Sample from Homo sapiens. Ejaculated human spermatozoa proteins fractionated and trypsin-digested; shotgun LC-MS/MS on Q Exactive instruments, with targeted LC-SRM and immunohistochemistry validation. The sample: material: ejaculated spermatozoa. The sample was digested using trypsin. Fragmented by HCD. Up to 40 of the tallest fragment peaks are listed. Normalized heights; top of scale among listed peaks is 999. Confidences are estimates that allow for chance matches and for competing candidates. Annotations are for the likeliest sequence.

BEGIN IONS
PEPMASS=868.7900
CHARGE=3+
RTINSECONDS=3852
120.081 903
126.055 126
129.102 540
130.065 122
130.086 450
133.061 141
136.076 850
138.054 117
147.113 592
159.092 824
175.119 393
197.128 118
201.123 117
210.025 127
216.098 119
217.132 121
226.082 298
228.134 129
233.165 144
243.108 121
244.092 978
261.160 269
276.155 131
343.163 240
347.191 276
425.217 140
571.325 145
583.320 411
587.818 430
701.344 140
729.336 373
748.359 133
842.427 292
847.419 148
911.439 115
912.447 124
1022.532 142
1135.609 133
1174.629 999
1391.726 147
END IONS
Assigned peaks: immonium F at 120.081 | y1-H2O+ at 129.102 | y1-NH3+ at 130.086 | immonium Y at 136.076 | y1+ at 147.113 | int(LS) at 201.123 | a2+ at 216.098 | b2-H2O+ at 226.082 | int(QV) at 228.134 | int(QN) at 243.108 | b2+ at 244.092 | b3+ at 343.163 | y10++ at 587.818 | int(PPFC[Carbamidomethyl]NL) at 729.336 | b7+ at 847.419 | y10+ at 1174.629
Sequences that fit: {"DQVEYLVQQNVIPPFC[Carbamidomethyl]NLLSVK as its M+1 isotope": "85%"}
Modified residues: carbamidomethylation on C16 | Formula: C118H187N29O35S | Matched intensity: 60% | Bond coverage: 5 of 21 | Organism: Homo sapiens | Observed mass: 2603.348 Da (M+1 peak) | Order taken from the database: D1-Q2, E4-V7, Q8-I12, P13-V21